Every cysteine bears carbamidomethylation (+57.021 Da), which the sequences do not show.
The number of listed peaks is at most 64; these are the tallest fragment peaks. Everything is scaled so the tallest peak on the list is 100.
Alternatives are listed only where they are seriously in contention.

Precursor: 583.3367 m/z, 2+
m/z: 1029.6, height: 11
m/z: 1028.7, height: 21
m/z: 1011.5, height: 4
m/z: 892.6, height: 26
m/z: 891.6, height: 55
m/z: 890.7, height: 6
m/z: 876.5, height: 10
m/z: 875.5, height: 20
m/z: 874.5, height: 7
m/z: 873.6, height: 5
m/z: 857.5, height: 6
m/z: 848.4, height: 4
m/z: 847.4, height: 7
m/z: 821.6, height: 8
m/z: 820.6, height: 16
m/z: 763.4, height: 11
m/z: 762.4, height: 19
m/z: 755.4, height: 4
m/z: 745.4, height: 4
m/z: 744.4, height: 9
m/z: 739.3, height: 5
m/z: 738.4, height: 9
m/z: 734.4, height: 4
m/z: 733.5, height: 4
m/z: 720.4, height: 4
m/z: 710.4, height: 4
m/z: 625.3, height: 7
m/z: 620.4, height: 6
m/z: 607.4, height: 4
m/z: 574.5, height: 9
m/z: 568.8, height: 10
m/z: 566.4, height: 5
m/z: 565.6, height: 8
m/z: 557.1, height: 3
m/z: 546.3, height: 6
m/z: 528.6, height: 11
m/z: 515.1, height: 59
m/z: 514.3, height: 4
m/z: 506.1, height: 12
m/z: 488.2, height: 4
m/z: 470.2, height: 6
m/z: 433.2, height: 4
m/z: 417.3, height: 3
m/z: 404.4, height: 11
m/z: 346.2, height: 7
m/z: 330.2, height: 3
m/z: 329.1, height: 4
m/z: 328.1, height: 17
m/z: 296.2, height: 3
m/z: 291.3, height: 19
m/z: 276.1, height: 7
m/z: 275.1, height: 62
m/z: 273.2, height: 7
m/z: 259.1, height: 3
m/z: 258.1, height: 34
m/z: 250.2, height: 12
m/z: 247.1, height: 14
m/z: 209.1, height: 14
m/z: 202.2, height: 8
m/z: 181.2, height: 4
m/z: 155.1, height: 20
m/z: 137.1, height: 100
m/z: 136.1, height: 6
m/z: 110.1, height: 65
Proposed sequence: HHASISELK(+8)K(+8)
ID confidence: confident, 99%
Molecular formula: C38[13C]12H84N12[15N]4O15
Precursor mass error: +0.2 ppm
Intensity explained: 67%
Cleavages seen: 8 of 9
From protein: Protein 4.1 (EPB41, P11171)
Neutral mass: 1164.659 Da
Annotation:
  155.1 y1
  291.3 y2
  404.4 y3
  620.4 y5
  733.5 y6
  820.6 y7
  891.6 y8
  1028.7 y9
  515.1 y9++
  275.1 b2
  346.2 b3
  433.2 b4
  546.3 b5
  762.4 b7
  875.5 b8
  137.1 y1-H2O
  273.2 y2-H2O
  873.6 y8-H2O
  874.5 y8-NH3
  328.1 b3-H2O
  744.4 b7-H2O
  857.5 b8-H2O
  247.1 a2
  734.4 a7
  847.4 a8
  574.5 precursor-H2O++
  745.4 b7-H2O isotope
  763.4 b7 isotope
  821.6 y7 isotope
  876.5 b8 isotope
  892.6 y8 isotope
  1029.6 y9 isotope

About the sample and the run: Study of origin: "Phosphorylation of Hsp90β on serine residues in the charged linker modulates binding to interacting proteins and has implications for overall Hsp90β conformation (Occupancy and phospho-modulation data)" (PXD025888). The sample was taken from Homo sapiens. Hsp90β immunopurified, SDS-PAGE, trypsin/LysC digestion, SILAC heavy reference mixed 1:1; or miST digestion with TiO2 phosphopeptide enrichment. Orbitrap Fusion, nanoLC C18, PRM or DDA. The data come from Orbitrap Fusion. MS2 resolution: low (0.5 m/z tolerance).